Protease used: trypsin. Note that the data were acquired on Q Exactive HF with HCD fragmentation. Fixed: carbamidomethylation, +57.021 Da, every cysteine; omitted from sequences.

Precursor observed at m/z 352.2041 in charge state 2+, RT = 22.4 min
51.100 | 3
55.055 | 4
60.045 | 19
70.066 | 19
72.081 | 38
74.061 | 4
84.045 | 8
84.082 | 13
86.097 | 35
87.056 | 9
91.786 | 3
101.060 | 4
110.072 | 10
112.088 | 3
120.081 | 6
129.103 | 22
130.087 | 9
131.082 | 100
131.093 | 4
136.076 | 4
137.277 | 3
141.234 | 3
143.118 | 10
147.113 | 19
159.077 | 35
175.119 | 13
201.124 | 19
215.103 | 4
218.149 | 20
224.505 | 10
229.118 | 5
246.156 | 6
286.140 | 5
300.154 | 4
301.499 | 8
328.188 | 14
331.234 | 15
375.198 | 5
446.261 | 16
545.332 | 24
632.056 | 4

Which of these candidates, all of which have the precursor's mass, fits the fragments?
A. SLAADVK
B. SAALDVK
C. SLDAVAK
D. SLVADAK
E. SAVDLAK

Choice E (SAVDLAK). Totals of matched b and y ions: 2 for A, 3 for B, 3 for C, 3 for D and 6 for E.

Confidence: very high, 98%
Peak annotations: 60.05 a1; 72.08 immonium V; 84.08 immonium K-17; 86.10 immonium L/I; 129.10 y1-18; 130.09 y1-17; 131.08 a2; 147.11 y1; 159.08 b2; 201.12 y2-17; 215.10 int VD; 218.15 y2; 229.12 int DL; 286.14 int AVD; 300.15 int DLA; 328.19 int VDL; 331.23 y3; 446.26 y4; 545.33 y5